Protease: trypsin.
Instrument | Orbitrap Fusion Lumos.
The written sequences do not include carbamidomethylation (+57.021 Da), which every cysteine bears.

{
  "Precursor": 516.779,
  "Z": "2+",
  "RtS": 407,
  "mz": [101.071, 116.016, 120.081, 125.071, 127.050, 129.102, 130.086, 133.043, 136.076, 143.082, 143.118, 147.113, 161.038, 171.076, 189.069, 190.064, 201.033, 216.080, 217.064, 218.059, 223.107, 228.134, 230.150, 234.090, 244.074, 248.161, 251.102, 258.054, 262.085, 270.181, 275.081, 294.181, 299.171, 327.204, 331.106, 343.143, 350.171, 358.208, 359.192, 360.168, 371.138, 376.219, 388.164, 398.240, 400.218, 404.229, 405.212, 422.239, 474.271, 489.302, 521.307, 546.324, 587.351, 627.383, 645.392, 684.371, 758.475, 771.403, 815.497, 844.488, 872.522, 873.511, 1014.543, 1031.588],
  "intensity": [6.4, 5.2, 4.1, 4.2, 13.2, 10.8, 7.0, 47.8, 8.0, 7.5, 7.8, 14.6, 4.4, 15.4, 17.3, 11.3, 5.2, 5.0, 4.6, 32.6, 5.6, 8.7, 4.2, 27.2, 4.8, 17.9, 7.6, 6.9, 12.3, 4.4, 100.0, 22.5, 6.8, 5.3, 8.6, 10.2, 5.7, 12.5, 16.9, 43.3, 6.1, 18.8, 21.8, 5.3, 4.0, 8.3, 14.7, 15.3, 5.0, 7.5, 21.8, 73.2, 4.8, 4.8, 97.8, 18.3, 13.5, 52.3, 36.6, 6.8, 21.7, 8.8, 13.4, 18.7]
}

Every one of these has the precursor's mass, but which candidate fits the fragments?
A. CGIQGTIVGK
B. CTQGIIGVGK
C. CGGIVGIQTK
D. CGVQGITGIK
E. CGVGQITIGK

C = CGGIVGIQTK. Matches (b and y ions) = 4 for A, 3 for B, 12 for C, 4 for D and 4 for E.

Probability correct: 99%
Interpreted peaks:
imm. Q 101.071
y1-H2O+ 129.102
y1-NH3+ 130.086
a1+ 133.043
y1+ 147.113
a2+ 190.064
b2+ 218.059
int(GGI) 228.134
y2-H2O+ 230.150
y2+ 248.161
int(GIV) 270.181
b3+ 275.081
int(GIQ) 299.171
int(GGIV) 327.204
y3-H2O+ 358.208
y3-NH3+ 359.192
a4+ 360.168
y3+ 376.219
b4+ 388.164
int(VGIQ) 398.240
int(GIQT) 400.218
y4+ 489.302
y5+ 546.324
y6-H2O+ 627.383
y6+ 645.392
y7+ 758.475
y8+ 815.497
y9+ 872.522